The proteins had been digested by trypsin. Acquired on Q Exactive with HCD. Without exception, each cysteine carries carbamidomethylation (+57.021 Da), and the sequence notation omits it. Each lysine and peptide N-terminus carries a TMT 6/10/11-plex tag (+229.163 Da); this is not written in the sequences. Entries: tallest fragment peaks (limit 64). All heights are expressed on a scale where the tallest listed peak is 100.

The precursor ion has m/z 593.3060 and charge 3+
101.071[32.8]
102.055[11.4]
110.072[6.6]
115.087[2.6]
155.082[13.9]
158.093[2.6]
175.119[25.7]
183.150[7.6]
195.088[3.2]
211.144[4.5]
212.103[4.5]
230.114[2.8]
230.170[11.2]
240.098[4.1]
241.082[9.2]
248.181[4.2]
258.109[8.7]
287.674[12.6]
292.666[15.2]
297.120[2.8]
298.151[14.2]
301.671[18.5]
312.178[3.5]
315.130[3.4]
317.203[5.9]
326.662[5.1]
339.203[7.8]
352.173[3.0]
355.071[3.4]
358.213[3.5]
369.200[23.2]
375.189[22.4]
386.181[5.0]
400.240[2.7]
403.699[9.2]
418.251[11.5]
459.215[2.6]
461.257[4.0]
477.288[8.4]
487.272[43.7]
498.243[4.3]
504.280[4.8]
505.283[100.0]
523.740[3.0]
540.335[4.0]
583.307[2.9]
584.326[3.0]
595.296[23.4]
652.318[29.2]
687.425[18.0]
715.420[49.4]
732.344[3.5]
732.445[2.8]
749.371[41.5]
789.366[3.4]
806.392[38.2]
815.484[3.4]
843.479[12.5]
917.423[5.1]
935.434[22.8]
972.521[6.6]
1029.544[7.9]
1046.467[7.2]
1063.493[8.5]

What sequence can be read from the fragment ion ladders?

The neutral mass of the precursor (m/z 593.3060, 3+) is 1776.896 Da.

The y ions, taken from the C-terminus, build up from water plus a proton (19.018):
y1 175.119: +156.101 = R
y2 312.178: +137.059 = H
y3 369.200: +57.022 = G
y4 498.243: +129.043 = E
y5 595.296: +97.053 = P
y6 652.318: +57.022 = G
y7 749.371: +97.053 = P
y8 806.392: +57.021 = G
y9 935.434: +129.042 = E
y10 1063.493: +128.059 = Q
What remains between the final y ion and the whole peptide (MH+)? 714.41 = a gap, not read here

b series (read from the N-terminus; start 1.007, a proton):
b1 317.203: +316.196 = S with the terminal +229.16
b2 418.251: +101.048 = T
b3 505.283: +87.032 = S
b5 715.420: +210.137 = a gap, perhaps L/I + P
b6 843.479: +128.059 = Q
b7 972.521: +129.042 = E
b8 1029.544: +57.023 = G

That gives STS[210.137]QEGPGPEGHR; these steps do not settle the rest.

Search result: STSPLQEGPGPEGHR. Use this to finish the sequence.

- PL: calculated 210.137, observed 210.137
Peptide mass: 1776.896 Da (calculated).

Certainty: high, 99%
Ions assigned:
Imm-Q	101.071
Imm-E	102.055
Imm-H	110.072
internal GP	155.082
y1-NH3	158.093
y1	175.119
internal PL-CO	183.150
internal GH	195.088
internal PL	211.144
internal GPG	212.103
internal QE-CO	230.114
cleaved tag	230.170
internal QE-H2O	240.098
internal QE	258.109
internal QEG-H2O	297.120
y5++	298.151
y2	312.178
internal QEG	315.130
b1	317.203
y6++	326.662
internal PLQ	339.203
y3-NH3	352.173
y3	369.200
y7++	375.189
b2-H2O	400.240
y8++	403.699
b2	418.251
y9-H2O++	459.215
a3	477.288
b3-H2O	487.272
y4	498.243
b3	505.283
y10-NH3++	523.740
b4-H2O	584.326
y5	595.296
y6	652.318
a5	687.425
b5	715.420
y7-NH3	732.344
y7	749.371
y8-NH3	789.366
y8	806.392
a6	815.484
b6	843.479
y9-H2O	917.423
y9	935.434
b7	972.521
b8	1029.544
y10-NH3	1046.467
y10	1063.493